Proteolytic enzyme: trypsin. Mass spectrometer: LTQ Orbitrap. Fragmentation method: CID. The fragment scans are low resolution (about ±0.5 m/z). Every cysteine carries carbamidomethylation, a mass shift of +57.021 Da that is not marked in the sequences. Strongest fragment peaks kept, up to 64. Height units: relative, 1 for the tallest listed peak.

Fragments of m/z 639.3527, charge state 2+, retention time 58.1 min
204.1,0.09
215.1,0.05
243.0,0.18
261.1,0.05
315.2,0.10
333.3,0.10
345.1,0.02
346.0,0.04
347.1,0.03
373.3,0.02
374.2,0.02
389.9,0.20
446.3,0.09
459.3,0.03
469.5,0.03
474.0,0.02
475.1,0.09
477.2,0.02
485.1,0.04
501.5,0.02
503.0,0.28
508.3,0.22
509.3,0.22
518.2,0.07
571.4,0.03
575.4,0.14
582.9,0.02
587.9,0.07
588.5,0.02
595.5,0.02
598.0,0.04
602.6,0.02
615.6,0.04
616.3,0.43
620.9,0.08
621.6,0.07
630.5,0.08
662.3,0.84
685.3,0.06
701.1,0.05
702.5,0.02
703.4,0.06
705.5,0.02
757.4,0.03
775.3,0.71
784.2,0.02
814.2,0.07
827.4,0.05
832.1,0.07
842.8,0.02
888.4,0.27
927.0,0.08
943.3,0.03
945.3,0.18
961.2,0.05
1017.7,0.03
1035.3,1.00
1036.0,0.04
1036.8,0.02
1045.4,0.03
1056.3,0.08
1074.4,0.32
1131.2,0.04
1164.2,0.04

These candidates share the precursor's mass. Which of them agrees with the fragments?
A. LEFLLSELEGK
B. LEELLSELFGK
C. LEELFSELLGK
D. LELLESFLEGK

Which one? A, LEFLLSELEGK.

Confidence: confident
Annotated peaks:
204.1 → y2
215.1 → a2
243.0 → b2
333.3 → y3
389.9 → b3
446.3 → y4
475.1 → a4
485.1 → b4-H2O
503.0 → b4
509.3 → y9-H2O++
518.2 → y9++
575.4 → y5
616.3 → b5
630.5 → parent-H2O++
662.3 → y6
685.3 → b6-H2O
703.4 → b6
757.4 → y7-H2O
775.3 → y7
814.2 → b7-H2O
832.1 → b7
888.4 → y8
945.3 → b8
1035.3 → y9
1056.3 → b9-H2O
1074.4 → b9